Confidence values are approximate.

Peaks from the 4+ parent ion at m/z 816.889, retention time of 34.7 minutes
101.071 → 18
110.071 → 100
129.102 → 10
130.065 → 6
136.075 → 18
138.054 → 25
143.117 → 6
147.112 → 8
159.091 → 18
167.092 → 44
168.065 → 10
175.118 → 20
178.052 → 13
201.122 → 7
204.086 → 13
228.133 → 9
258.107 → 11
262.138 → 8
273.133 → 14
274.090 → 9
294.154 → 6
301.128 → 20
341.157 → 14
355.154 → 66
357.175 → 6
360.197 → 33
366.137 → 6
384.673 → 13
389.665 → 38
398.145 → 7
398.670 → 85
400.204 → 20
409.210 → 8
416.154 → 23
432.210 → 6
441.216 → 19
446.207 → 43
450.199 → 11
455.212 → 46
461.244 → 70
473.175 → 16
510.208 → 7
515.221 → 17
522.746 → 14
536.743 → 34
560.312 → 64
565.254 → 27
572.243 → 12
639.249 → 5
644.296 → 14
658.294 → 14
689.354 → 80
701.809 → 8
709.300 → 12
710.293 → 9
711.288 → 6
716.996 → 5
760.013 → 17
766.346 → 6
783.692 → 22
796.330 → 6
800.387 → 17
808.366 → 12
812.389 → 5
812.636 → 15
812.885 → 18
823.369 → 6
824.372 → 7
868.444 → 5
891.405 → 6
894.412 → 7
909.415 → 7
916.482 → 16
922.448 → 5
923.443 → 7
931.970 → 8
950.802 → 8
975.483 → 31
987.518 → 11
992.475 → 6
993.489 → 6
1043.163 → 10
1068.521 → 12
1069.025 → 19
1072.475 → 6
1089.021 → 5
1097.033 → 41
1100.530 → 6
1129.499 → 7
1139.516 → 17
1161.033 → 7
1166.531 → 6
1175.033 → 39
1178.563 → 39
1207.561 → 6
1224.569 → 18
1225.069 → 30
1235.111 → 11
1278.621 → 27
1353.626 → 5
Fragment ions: 175.118 = y1 +R | 360.197 = y3 +GQ | 461.244 = y4 +T | 560.312 = y5 +V | 689.354 = y6 +E | 409.210 = y7(2+) +Q | 916.482 = y8 +V | 987.518 = y9 +A | 931.970 = y16(2+) | 975.483 = y17(2+) +S | 1068.521 = y18(2+) +W | 1097.033 = y19(2+) +G | 1178.563 = y20(2+) +Y | 1235.111 = y21(2+) +L | 1278.621 = y22(2+) +S | 1043.163 = y26(3+) | 301.128 = b2 +HY | 416.154 = b3 +D | 515.221 = b4 +V | 709.300 = b5 +H(cam) | 355.154 = b5(2+) | 796.330 = b6 +S | 398.670 = b6(2+) | 909.415 = b7 +L | 455.212 = b7(2+) | 1072.475 = b8 +Y | 536.743 = b8(2+) | 1129.499 = b9 +G | 565.254 = b9(2+) | 658.294 = b10(2+) +W | 701.809 = b11(2+) +S | 894.412 = b14(2+) +QTR | 716.996 = b17(3+) +PTY | 1139.516 = b18(2+) +E | 760.013 = b18(3+) | 1175.033 = b19(2+) +A | 783.692 = b19(3+) | 1224.569 = b20(2+) +V | 800.387 = y7-NH3 | 400.204 = y7-H2O(2+) | 398.145 = b3-H2O | 389.665 = b6-H2O(2+) | 891.405 = b7-H2O | 446.207 = b7-H2O(2+) | 273.133 = a2 | 812.389 = p-H2O(4+) | 812.636 = p-NH3(4+) | 201.122 = int. SL | 228.133 = int. VQ | 258.107 = int. QE | 294.154 = int. VH(cam) | 357.175 = int. VQE | 572.243 = int. YDVH(cam) | 101.071 = imm. Q | 110.071 = imm. H | 136.075 = imm. Y | 159.091 = imm. W | 812.885 = p-NH3(4+) M+1 | 1069.025 = y18(2+) M+1 | 1225.069 = b20(2+) M+1
Call: HYDVH(cam)SLYGWSQTRPTYEAVQEVTGQR
ID confidence: fair, 70%
Observed mass: 3263.527 Da

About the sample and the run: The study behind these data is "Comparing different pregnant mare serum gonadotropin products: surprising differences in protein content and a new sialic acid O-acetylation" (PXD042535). The sample is from Equus caballus. Proteins were cut into peptides with trypsin. Instrument: Q Exactive.